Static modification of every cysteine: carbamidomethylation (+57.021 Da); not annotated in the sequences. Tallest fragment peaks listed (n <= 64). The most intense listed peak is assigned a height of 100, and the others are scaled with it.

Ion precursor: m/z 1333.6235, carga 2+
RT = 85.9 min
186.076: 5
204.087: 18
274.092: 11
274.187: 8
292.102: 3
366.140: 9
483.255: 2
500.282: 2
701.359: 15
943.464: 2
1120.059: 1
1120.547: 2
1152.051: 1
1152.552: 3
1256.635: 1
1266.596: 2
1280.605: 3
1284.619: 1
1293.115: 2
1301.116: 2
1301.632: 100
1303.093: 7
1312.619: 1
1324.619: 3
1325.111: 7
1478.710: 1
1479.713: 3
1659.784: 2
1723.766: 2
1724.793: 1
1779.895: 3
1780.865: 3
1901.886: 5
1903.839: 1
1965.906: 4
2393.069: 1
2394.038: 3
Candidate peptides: {"YAEYFLRPM(ox)LQYVCDNSPEVR": 0.90}
PTMs: oxidation on M9; Formula: C119H176N30O36S2; Monoisotopic mass: 2665.2305 Da; Intensity explained: 25%; Backbone bonds with an ion: 6 of 20; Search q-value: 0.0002; From protein: Importin-5 (IPO5, O00410); Species: Homo sapiens; Measured neutral mass: 2665.232 Da
Assigned peaks: 701.359 [y6], 274.187 [y2], 1325.111 [prec-NH3++], 1901.886 [b15-CH4SO], 1965.906 [b15], 1324.619 [prec-H2O++], 1479.713 [y12], 483.255 [y4-NH3], 1659.784 [y14-CH4SO], 943.464 [b7], 1723.766 [y14], 500.282 [y4], 2393.069 [b19], 1120.059 [y18-CH4SO++], 1152.051 [y18++]

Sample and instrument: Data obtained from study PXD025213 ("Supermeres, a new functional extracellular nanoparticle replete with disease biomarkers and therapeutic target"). The sample was sourced from Homo sapiens. Protease for the digest: trypsin. Mass spectrometer Q Exactive Plus, fragmentation HCD.